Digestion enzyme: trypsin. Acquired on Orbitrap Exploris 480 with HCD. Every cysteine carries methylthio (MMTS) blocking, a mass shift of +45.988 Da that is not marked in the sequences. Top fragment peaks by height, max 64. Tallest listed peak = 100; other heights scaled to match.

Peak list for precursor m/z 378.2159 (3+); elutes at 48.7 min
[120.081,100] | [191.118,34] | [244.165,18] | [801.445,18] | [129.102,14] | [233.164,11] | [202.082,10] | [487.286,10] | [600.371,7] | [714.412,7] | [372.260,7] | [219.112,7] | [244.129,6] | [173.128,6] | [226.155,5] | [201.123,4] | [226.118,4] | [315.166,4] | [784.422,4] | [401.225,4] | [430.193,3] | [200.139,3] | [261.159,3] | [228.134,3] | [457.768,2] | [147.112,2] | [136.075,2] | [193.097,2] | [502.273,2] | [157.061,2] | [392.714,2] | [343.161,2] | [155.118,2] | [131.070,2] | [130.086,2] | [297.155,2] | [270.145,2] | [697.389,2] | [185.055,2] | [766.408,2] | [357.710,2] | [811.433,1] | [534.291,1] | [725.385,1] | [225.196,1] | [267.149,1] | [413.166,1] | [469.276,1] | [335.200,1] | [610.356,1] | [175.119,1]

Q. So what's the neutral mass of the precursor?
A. 1131.626 Da, the result of (m/z minus 1.00728) times 3.

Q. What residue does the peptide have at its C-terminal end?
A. That is lysine (K).

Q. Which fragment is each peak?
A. 120.081 is imm F | 191.118 is a2 | 244.165 is y2 | 801.445 is y7 | 129.102 is y1-H2O | 233.164 is int(FL-CO) | 202.082 is int(SN) | 487.286 is y4 | 600.371 is y5 | 714.412 is y6 | 372.260 is y3 | 219.112 is b2 | 244.129 is int(DK) | 173.128 is int(LS-CO) | 226.155 is y2-H2O | 201.123 is int(LS) | 315.166 is int(LSN) | 784.422 is y7-NH3 | 401.225 is y7++ | 430.193 is int(SNID) | 200.139 is int(NI-CO) | 261.159 is int(FL) | 228.134 is int(NI) | 457.768 is y8++ | 147.112 is y1 | 392.714 is y7-NH3++ | 343.161 is int(NID) | 130.086 is y1-NH3 | 297.155 is int(LSN-H2O) | 697.389 is y6-NH3 | 357.710 is y6++ | 469.276 is y4-H2O

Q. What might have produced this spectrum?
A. AFLSNIDKPK
Confidence in the match: very high, 99%

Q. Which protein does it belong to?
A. ABC transporter domain-containing protein (AXG93_4343s1270, A0A176VU79), residues 38 to 47.

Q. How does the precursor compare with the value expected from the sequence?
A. The theoretical m/z is 378.2169, which gives an error of -2.6 ppm.

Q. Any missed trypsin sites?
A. Zero.